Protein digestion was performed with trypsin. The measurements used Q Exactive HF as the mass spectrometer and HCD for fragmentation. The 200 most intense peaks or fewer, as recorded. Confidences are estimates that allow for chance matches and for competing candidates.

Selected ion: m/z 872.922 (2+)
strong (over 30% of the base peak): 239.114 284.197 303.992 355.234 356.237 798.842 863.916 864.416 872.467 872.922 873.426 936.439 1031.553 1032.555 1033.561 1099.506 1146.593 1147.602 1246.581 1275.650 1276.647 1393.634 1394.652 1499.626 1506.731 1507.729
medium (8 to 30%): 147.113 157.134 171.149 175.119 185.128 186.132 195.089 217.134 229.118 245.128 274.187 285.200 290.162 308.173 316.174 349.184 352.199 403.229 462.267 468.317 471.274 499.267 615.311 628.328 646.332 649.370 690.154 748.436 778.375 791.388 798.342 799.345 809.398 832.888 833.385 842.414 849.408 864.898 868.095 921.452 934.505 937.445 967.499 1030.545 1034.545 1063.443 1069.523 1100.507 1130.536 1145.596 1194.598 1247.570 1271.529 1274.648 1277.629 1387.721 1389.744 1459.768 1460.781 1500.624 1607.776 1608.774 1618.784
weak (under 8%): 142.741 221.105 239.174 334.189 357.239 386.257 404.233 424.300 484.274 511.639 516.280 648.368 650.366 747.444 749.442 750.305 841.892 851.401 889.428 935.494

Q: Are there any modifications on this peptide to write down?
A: None.

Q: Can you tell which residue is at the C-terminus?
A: Arginine, written R.

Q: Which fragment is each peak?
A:
- 175.119: y1
- 221.105: b2-H2O
- 239.114: b2
- 274.187: y2
- 334.189: b3-H2O
- 352.199: b3
- 403.229: y3
- 404.233: y3+i
- 471.274: a4
- 499.267: b4
- 615.311: y5
- 628.328: b5-H2O
- 646.332: b5
- 778.375: y6
- 791.388: b6-H2O
- 809.398: b6
- 849.408: y7
- 863.916: prec-H2O^2
- 864.416: prec-H2O^2+i
- 872.922: prec^2
- 873.426: prec^2+i
- 936.439: y8
- 937.445: y8+i
- 1099.506: y9
- 1100.507: y9+i
- 1130.536: b9
- 1246.581: y10
- 1393.634: y11
- 1506.731: y12
- 1507.729: y12+i
- 1607.776: y13
- 1608.774: y13+i

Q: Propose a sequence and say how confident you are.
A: {"HTLFFYSAYPDEVR": 0.99}

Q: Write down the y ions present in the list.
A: y1, y2, y3, y5, y6, y7, y8, y9, y10, y11, y12 and y13.

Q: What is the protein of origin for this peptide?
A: Arylsulfatase A (ARSA, Q08DD1), residues 371 to 384.